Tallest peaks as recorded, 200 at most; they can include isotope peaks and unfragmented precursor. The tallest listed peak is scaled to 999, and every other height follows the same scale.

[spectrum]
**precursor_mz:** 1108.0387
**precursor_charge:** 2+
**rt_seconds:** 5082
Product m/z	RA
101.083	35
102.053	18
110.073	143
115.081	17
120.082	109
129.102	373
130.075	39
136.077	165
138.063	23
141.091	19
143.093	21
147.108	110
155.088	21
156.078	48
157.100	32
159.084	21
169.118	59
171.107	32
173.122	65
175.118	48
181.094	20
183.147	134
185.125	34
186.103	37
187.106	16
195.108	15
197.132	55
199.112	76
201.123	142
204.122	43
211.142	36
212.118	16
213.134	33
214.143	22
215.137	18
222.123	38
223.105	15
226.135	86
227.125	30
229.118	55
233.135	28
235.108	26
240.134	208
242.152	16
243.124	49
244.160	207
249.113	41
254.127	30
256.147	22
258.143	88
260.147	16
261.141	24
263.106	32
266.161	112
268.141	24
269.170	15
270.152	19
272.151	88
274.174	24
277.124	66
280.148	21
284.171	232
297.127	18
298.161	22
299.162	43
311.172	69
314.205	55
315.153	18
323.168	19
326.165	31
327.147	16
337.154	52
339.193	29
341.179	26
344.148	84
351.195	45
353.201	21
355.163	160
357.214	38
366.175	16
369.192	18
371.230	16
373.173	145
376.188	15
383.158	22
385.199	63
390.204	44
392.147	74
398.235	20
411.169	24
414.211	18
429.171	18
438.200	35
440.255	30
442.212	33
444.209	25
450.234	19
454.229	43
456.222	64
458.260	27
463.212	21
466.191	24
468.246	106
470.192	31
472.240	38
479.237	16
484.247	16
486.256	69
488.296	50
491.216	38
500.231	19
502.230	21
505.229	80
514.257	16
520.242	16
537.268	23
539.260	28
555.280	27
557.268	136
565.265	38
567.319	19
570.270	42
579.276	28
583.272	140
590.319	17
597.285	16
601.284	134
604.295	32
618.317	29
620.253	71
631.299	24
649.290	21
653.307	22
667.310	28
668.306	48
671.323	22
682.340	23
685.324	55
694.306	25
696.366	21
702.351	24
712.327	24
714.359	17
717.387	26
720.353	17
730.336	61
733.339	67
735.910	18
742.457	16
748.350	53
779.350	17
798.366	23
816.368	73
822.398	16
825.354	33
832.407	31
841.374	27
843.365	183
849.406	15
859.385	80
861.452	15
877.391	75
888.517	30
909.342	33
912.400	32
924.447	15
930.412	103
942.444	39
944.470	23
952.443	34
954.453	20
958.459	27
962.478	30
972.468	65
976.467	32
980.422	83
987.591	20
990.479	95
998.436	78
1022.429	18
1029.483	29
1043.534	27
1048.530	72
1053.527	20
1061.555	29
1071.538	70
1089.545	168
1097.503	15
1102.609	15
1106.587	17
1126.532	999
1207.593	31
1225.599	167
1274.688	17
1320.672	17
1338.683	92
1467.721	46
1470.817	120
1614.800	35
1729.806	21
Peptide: EKDLDFELVPVNMQTGDHK
Estimated confidence: 99%
Molecular formula: C96H151N25O33S | Monoisotopic mass: 2214.0627 Da | Intensity explained: 53% | Bond coverage: 15 of 18 | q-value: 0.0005 | Protein: glutathione transferase (KY290_027021, A0ABQ7UFF8) | Protein positions: 23-41
Ion assignments: imm H 110.073 | imm F 120.082 | y1-18 129.102 | internal DL-28 201.123 | internal DL 229.118 | b2-18 240.134 | b2 258.143 | y2-18 266.161 | y2 284.171 | internal PVN 311.172 | internal DLD 344.148 | b3-18 355.163 | internal KDL 357.214 | b3 373.173 | internal LDF 376.188 | internal FEL 390.204 | internal DFE 392.147 | internal PVNM 442.212 | y4 456.222 | a4 458.260 | b4-18 468.246 | internal KDLD 472.240 | b4 486.256 | internal DLDF 491.216 | internal LDFE 505.229 | y5-18 539.260 | y5 557.268 | internal PVNMQ 570.270 | b5-18 583.272 | b5 601.284 | y11-18^2 604.295 | y6-18 667.310 | y6-17 668.306 | internal PVNMQT 671.323 | y6 685.324 | a6 720.353 | b6-18 730.336 | b6 748.350 | y7-18 798.366 | y7 816.368 | b7-18 859.385 | b7 877.391 | y8-18 912.400 | y8 930.412 | a8 962.478 | b8-18 972.468 | b8 990.479 | y9 1029.483 | a9 1061.555 | b9-18 1071.538 | b9 1089.545 | y10 1126.532 | y11-18 1207.593 | y11 1225.599 | y12-18 1320.672 | y12 1338.683 | y13 1467.721 | y14 1614.800 | y15 1729.806

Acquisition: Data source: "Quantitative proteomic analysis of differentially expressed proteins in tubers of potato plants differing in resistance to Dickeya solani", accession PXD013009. The origin of the sample is Solanum tuberosum. Recorded for this sample: material: tuber tissue. Proteins were proteolysed with trypsin. Instrument = Q Exactive.